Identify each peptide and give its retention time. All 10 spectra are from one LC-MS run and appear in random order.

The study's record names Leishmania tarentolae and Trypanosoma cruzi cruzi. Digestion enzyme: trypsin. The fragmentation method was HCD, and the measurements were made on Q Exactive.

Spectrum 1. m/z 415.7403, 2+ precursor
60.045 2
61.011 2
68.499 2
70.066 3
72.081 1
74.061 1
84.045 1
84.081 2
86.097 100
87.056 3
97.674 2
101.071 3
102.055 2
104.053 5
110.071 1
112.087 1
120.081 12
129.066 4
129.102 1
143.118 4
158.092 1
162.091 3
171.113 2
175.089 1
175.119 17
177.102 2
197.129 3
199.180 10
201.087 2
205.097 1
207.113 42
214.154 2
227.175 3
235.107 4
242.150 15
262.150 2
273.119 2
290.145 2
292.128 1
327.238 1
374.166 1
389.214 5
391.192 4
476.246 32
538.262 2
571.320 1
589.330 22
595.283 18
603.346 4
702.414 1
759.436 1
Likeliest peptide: AGLLSVDR, probability 99%
Labelled peaks: 60.045 immonium S; 72.081 immonium V; 86.097 immonium L/I; 101.071 a2; 112.087 immonium R-NH3; 129.066 b2; 143.118 internal-GL-CO; 158.092 y1-NH3; 171.113 internal-GL; 175.119 y1; 199.180 internal-LL-CO; 214.154 a3; 227.175 internal-LL; 242.150 b3; 273.119 y2-NH3; 290.145 y2; 389.214 y3; 476.246 y4; 571.320 y5-H2O; 589.330 y5; 702.414 y6; 759.436 y7
Apparently also in the isolation window: SFGFSER/2 at m/z 415.19, with 235.107 b2; 292.128 b3; 391.192 y3; 538.262 y4; 595.283 y5
Elution time: 65.9 minutes

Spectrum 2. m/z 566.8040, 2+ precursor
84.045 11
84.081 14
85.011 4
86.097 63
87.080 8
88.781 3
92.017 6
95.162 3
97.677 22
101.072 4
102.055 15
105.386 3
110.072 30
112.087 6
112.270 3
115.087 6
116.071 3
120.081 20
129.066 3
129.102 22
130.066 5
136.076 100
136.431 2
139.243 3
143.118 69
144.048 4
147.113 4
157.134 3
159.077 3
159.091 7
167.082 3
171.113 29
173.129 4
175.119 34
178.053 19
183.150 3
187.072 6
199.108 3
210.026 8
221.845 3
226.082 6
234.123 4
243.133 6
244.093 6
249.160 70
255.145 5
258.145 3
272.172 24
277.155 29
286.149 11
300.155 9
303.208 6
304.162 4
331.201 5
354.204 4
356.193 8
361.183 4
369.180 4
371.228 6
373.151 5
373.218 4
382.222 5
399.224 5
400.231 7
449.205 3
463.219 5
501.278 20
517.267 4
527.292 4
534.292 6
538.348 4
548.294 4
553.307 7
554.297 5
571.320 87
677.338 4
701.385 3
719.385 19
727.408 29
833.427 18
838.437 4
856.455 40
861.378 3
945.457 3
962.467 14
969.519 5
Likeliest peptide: YLEGVPTPTR, probability 95%
Labelled peaks: 84.045 immonium E-H2O; 86.097 immonium L/I; 102.055 immonium E; 112.087 immonium R-NH3; 136.076 immonium Y; 159.077 internal-EG-CO; 175.119 y1; 187.072 internal-EG; 199.108 internal-PT; 243.133 internal-LE; 249.160 a2; 277.155 b2; 356.193 y3-NH3; 373.218 y3; 399.224 internal-LEGV; 463.219 b4; 553.307 y5-H2O; 554.297 y5-NH3; 571.320 y5; 727.408 y7; 838.437 y8-H2O; 856.455 y8
Apparently also in the isolation window: GLENFATQPR/2 at m/z 566.79, with 171.113 b2; 272.172 y2; 300.155 b3; 400.231 y3; 501.278 y4; 719.385 y6; 833.427 y7; 962.467 y8
Elution time: 74.2 minutes

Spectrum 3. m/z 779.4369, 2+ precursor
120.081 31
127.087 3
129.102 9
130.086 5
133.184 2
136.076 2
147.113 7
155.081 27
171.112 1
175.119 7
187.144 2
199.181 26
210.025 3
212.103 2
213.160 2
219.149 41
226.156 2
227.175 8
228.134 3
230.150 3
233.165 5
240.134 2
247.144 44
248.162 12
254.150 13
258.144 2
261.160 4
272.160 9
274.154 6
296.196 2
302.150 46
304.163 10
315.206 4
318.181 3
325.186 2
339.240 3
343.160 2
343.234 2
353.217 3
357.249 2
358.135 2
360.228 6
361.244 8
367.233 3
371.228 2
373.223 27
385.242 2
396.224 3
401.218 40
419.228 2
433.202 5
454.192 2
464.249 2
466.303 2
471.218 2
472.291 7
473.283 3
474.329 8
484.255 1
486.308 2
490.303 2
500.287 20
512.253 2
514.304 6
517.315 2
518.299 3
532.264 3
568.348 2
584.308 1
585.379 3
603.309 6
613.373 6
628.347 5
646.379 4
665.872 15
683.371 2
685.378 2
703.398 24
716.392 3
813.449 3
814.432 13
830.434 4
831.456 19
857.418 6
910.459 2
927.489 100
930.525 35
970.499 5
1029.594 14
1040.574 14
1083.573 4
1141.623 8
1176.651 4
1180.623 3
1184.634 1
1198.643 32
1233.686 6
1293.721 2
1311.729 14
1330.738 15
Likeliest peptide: VFLGTLPNLAVEER, probability 99%
Labelled peaks: 120.081 immonium F; 171.112 internal-LG; 175.119 y1; 212.103 internal-PN; 219.149 a2; 228.134 internal-NL; 233.165 internal-FL-CO; 247.144 b2; 254.150 internal-LGT-H2O; 261.160 internal-FL; 272.160 internal-LGT; 304.163 y2; 318.181 internal-FLG; 325.186 internal-LPN; 360.228 b3; 385.242 internal-LGTL; 396.224 internal-PNLA; 419.228 internal-FLGT; 433.202 y3; 464.249 y8²⁺; 490.303 a5; 500.287 b5-H2O; 518.299 b5; 603.309 y5; 613.373 b6-H2O; 716.392 y6; 830.434 y7; 910.459 y8-NH3; 927.489 y8; 1040.574 y9; 1141.623 y10; 1180.623 y11-H2O; 1198.643 y11; 1293.721 y12-H2O; 1311.729 y12
Apparently also in the isolation window: IIPGFVVQGGDILTK/2 at m/z 778.96, with 147.113 y1; 227.175 b2; 248.162 y2; 361.244 y3; 474.329 y4; 646.379 y6; 703.398 y7; 831.456 y8; 930.525 y9; 1029.594 y10; 1233.686 y12; 1330.738 y13
Elution time: 129.9 minutes

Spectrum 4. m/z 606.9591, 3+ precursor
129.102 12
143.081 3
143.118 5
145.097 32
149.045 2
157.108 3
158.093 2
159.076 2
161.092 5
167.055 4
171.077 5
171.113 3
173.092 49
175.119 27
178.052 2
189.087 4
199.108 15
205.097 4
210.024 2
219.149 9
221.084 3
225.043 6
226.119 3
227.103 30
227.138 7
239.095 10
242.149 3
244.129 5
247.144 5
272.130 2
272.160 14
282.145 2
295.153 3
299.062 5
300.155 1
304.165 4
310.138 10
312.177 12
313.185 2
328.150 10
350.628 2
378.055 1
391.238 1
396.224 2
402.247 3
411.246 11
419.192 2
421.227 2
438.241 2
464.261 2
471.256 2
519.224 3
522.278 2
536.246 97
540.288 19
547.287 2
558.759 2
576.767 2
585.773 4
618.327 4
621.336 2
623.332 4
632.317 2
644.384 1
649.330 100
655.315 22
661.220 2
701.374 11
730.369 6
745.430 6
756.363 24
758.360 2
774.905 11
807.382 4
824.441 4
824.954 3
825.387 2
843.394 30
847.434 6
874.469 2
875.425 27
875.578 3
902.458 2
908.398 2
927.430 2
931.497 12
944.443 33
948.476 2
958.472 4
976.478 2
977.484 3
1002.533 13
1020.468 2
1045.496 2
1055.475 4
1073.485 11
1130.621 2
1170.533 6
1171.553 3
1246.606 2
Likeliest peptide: RYTDIPETSTDEVHR, probability 99%
Labelled peaks: 157.108 y1-H2O; 158.093 y1-NH3; 161.092 internal-TS-CO; 171.077 internal-TS-H2O; 175.119 y1; 189.087 internal-TS; 199.108 internal-PE-CO; 227.103 internal-PE; 295.153 y2-NH3; 310.138 internal-PET-H2O; 312.177 y2; 328.150 internal-PET; 411.246 y3; 519.224 b4-NH3; 522.278 y4-H2O; 536.246 b4; 540.288 y4; 576.767 y10-H2O²⁺; 585.773 y10²⁺; 621.336 a5; 649.330 b5; 655.315 y5; 756.363 y6; 825.387 y7-H2O; 843.394 y7; 847.434 a7; 875.425 b7; 944.443 y8; 948.476 a8; 976.478 b8; 977.484 b8 iso1; 1045.496 b9-H2O; 1055.475 y9-H2O; 1073.485 y9; 1170.533 y10
Apparently also in the isolation window: TAVFGVDKAGETNKNLR/3 at m/z 607.33, with 173.092 b2; 272.160 b3; 402.247 y3; 644.384 y5; 745.430 y6; 874.469 y7; 931.497 y8; 1002.533 y9; 1130.621 y10
Elution time: 59.0 minutes

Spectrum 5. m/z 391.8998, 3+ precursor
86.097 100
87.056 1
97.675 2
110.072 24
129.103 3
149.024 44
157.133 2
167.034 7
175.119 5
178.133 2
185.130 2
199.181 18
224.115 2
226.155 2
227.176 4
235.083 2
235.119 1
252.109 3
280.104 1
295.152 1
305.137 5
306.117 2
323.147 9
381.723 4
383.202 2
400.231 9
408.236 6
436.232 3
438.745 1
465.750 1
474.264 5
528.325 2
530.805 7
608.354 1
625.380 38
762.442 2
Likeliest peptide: ILANHPKPQR, probability 85%; or LLANHPKPQR, probability 10%
These differ only by I and L, which have the same mass.
Labelled peaks (best match): 86.097 immonium L/I; 87.056 immonium N; 110.072 immonium H; 157.133 internal-LA-CO; 175.119 y1; 185.130 internal-LA; 199.181 a2; 224.115 internal-NH-CO; 226.155 internal-PK; 227.176 b2; 235.119 internal-HP; 252.109 internal-NH; 323.147 internal-ANH; 381.723 y6²⁺; 383.202 y3-NH3; 400.231 y3; 436.232 internal-LANH; 438.745 y7²⁺; 465.750 y8-NH3²⁺; 474.264 y8²⁺; 528.325 y4; 530.805 y9²⁺; 608.354 y5-NH3; 625.380 y5; 762.442 y6
Elution time: 21.5 minutes

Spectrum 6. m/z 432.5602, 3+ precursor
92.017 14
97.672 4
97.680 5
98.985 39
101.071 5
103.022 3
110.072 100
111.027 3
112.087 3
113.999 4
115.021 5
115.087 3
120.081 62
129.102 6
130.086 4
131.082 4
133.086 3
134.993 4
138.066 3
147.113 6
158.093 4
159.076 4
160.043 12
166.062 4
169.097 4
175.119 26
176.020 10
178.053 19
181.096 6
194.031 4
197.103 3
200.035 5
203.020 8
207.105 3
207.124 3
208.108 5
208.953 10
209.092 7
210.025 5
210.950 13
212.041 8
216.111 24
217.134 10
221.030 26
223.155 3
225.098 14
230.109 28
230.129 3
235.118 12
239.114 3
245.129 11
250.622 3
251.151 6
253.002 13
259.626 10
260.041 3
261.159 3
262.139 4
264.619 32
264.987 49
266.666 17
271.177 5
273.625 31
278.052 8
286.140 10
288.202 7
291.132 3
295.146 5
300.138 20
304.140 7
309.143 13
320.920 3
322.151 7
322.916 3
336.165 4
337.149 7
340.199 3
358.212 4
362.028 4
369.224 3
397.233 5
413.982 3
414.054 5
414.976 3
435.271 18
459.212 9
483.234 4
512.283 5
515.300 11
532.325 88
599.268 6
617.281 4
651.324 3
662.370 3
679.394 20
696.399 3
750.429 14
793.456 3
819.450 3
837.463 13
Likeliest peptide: HSPHSAFPFLR, probability 99%
Labelled peaks: 110.072 immonium H; 112.087 immonium R-NH3; 120.081 immonium F; 131.082 internal-SA-CO; 158.093 y1-NH3; 159.076 internal-SA; 175.119 y1; 197.103 a2; 207.124 internal-PH-CO; 217.134 internal-FP-CO; 225.098 b2; 230.109 b4²⁺; 235.118 internal-PH; 245.129 internal-FP; 261.159 internal-FL; 264.619 b5-H2O²⁺; 266.666 y4²⁺; 271.177 y2-NH3; 273.625 b5²⁺; 288.202 y2; 300.138 b6-H2O²⁺; 304.140 b3-H2O; 309.143 b6²⁺; 322.151 b3; 340.199 y5²⁺; 358.212 internal-PFL; 435.271 y3; 459.212 b4; 515.300 y4-NH3; 532.325 y4; 599.268 b6-H2O; 617.281 b6; 662.370 y5-NH3; 679.394 y5; 750.429 y6; 819.450 y7-H2O; 837.463 y7
Elution time: 84.4 minutes

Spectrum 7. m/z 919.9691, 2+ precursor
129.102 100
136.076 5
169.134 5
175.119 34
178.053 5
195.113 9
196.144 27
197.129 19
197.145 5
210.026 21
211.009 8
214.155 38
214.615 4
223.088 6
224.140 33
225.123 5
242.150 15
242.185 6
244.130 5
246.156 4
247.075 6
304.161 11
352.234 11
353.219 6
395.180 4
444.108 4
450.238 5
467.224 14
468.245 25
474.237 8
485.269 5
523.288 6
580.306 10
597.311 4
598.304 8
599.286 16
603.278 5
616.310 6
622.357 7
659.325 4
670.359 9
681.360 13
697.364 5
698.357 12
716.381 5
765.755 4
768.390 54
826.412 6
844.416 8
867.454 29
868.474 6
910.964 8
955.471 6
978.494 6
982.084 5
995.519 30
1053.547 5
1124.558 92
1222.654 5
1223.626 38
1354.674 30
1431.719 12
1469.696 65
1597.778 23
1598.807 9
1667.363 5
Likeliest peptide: QLKDMVEQVSTLYER, probability 99%
Labelled peaks: 136.076 immonium Y; 175.119 y1; 214.155 a2; 224.140 b2-H2O; 225.123 b2-NH3; 242.150 b2; 242.185 internal-LK; 244.130 internal-KD; 247.075 internal-DM; 304.161 y2; 352.234 b3-H2O; 353.219 b3-NH3; 467.224 y3; 468.245 b4-NH3; 474.237 internal-KDMV; 485.269 b4; 580.306 y4; 598.304 b5-H2O; 599.286 b5-NH3; 616.310 b5; 681.360 y5; 697.364 b6-H2O; 698.357 b6-NH3; 768.390 y6; 826.412 b7-H2O; 844.416 b7; 867.454 y7; 910.964 precursor-H2O²⁺; 955.471 b8-NH3; 978.494 y8-NH3; 995.519 y8; 1053.547 b9-H2O; 1124.558 y9; 1223.626 y10; 1354.674 y11; 1469.696 y12; 1597.778 y13
Elution time: 124.6 minutes

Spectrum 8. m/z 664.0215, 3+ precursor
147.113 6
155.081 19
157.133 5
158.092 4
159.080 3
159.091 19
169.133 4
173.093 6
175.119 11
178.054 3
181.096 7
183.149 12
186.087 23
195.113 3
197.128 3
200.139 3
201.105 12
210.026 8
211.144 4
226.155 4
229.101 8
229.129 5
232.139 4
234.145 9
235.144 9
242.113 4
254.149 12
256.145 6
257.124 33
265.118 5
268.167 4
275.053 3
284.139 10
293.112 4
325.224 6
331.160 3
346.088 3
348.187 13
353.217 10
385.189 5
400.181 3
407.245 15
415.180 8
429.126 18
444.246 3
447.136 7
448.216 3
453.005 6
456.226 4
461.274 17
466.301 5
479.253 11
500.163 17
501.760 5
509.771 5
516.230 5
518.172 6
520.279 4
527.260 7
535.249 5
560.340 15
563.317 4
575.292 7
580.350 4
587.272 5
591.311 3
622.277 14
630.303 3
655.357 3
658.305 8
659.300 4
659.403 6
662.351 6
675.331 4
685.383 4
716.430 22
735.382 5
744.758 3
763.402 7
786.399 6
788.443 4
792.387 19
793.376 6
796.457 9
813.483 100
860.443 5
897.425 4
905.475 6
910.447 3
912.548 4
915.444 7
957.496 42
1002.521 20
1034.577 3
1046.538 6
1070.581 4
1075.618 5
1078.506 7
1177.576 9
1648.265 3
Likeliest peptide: MPWTAAKEYVPGVVLNSK, probability 99%
Labelled peaks: 147.113 y1; 159.091 immonium W; 201.105 a2; 229.101 b2; 234.145 y2; 254.149 internal-VPG; 331.160 y3-NH3; 348.187 y3; 353.217 internal-VPGV; 385.189 b7-NH3²⁺; 407.245 y8²⁺; 415.180 b3; 444.246 y4-NH3; 456.226 internal-PWTA; 461.274 y4; 466.301 internal-PGVVL; 516.230 b4; 520.279 internal-KEYV; 527.260 internal-PWTAA; 560.340 y5; 580.350 internal-PGVVLN; 587.272 b5; 630.303 a6; 655.357 internal-PWTAAK; 658.305 b6; 659.403 y6; 716.430 y7; 786.399 b7; 788.443 y15²⁺; 796.457 y8-NH3; 813.483 y8; 897.425 b8-H2O; 912.548 y9; 915.444 b8; 1075.618 y10; 1078.506 b9; 1177.576 b10
Elution time: 118.9 minutes

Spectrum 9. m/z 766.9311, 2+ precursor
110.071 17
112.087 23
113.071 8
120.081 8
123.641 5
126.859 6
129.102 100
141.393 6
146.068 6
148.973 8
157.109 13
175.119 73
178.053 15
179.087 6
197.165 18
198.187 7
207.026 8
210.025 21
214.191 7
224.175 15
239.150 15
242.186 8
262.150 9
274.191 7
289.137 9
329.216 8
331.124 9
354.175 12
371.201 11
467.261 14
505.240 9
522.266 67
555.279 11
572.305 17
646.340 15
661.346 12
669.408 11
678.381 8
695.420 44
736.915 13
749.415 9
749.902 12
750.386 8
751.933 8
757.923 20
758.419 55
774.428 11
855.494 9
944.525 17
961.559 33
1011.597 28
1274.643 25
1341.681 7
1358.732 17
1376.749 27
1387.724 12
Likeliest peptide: KLSNEGILRPYSR, probability 99%
Labelled peaks: 112.087 immonium R-NH3; 157.109 y1-H2O; 175.119 y1; 214.191 a2; 224.175 b2-H2O; 242.186 b2; 262.150 y2; 329.216 b3; 331.124 internal-SNE; 505.240 y4-NH3; 522.266 y4; 555.279 b5-NH3; 572.305 b5; 646.340 y11²⁺; 661.346 y5-NH3; 757.923 precursor-H2O²⁺; 758.419 precursor-NH3²⁺; 774.428 y6-NH3; 855.494 b8; 944.525 y8-NH3; 961.559 y8; 1011.597 b9; 1274.643 y11-NH3; 1358.732 b12; 1387.724 y12-NH3
Elution time: 64.5 minutes

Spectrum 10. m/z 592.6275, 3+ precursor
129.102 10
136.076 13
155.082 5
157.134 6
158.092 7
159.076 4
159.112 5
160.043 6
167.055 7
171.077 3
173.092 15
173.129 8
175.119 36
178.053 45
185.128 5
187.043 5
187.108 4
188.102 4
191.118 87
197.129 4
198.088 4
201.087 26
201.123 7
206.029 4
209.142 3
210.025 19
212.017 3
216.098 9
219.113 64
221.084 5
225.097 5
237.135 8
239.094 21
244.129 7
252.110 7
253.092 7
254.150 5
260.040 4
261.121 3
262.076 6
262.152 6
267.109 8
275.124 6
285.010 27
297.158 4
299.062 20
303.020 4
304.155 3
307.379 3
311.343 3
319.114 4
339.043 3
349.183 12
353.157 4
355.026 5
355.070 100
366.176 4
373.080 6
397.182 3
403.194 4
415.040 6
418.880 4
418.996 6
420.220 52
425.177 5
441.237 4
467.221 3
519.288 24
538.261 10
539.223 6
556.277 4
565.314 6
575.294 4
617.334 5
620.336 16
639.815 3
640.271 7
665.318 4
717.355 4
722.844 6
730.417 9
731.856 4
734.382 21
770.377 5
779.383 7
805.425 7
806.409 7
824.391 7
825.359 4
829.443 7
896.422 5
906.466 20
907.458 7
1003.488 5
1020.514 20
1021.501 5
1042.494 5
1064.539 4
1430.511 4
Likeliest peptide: FALSAEHNTANTVASSR, probability 99%
Labelled peaks: 158.092 y1-NH3; 175.119 y1; 191.118 a2; 219.113 b2; 262.152 y2; 349.183 y3; 353.157 internal-HNT; 403.194 y4-NH3; 420.220 y4; 425.177 internal-SAEH; 519.288 y5; 620.336 y6; 717.355 y7-NH3; 722.844 y14²⁺; 734.382 y7; 770.377 y15-H2O²⁺; 779.383 y15²⁺; 805.425 y8; 906.466 y9; 1003.488 y10-NH3; 1020.514 y10; 1042.494 b10
Elution time: 65.4 minutes